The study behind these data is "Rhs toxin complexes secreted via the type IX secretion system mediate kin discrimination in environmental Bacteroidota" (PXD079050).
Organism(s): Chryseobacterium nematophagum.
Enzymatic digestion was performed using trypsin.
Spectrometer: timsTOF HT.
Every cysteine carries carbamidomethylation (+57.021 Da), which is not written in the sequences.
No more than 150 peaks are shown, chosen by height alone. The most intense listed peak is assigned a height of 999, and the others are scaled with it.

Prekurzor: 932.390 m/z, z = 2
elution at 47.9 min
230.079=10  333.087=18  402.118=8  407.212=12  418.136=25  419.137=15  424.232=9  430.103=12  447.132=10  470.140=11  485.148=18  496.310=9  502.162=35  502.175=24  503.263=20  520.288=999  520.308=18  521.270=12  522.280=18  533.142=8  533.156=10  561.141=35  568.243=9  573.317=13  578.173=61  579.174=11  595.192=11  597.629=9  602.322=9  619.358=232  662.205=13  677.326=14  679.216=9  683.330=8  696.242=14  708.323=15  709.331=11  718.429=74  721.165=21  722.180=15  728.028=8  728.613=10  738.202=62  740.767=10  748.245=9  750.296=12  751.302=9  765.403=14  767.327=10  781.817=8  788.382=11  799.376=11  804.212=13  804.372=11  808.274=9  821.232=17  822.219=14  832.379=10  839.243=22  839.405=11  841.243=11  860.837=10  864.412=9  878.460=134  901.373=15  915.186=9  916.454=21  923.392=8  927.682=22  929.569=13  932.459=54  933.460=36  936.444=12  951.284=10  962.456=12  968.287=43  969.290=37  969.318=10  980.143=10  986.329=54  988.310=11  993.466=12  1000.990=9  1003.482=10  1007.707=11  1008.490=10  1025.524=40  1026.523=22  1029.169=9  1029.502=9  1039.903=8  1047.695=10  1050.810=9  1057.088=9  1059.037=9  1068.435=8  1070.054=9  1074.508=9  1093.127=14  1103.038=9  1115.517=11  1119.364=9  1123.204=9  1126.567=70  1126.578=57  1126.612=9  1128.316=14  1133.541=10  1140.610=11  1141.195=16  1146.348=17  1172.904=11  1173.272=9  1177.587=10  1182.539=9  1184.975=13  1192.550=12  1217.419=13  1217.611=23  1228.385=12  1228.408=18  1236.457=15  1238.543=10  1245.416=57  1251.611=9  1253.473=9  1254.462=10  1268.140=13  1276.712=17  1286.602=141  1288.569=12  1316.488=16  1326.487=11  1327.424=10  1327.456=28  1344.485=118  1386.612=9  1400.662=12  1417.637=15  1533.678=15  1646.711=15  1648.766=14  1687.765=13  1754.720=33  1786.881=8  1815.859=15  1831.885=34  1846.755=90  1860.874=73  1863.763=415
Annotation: internal-DN = 230.079 | b3 = 333.087 | a4 = 419.137 | b4-NH3 = 430.103 | b4 = 447.132 | y4-NH3 = 503.263 | y4 = 520.288 | b5-NH3 = 561.141 | b5 = 578.173 | b5 isotope = 579.174 | y5 = 619.358 | y6 = 718.429 | b6 = 738.202 | b7-H2O = 821.232 | b7-NH3 = 822.219 | b7 = 839.243 | y7 = 878.460 | parent-H2O²⁺ = 923.392 | y8-NH3 = 1008.490 | y8 = 1025.524 | y8 isotope = 1026.523 | y9 = 1126.567 | b9 = 1146.348 | a10 = 1217.419 | b10-NH3 = 1228.385 | b10 = 1245.416 | y10 = 1286.602 | a11 = 1316.488 | b11-H2O = 1326.487 | b11-NH3 = 1327.456 | b11 = 1344.485 | y11 = 1417.637 | y13 = 1646.711 | parent = 1863.763
Candidate peptides:
#1 GCDNMCTFCVVPFTR	firm
Molecular formula: C77H118N22O24S4; Calculated monoisotopic mass: 1862.7572 Da; Explained intensity: 61%; From protein: tRNA-2-methylthio-N(6)-dimethylallyladenosine synthase (miaB, A0A3M7LDP1); Protein positions: 178-192; Order taken from the database: G1-C2, P12-R15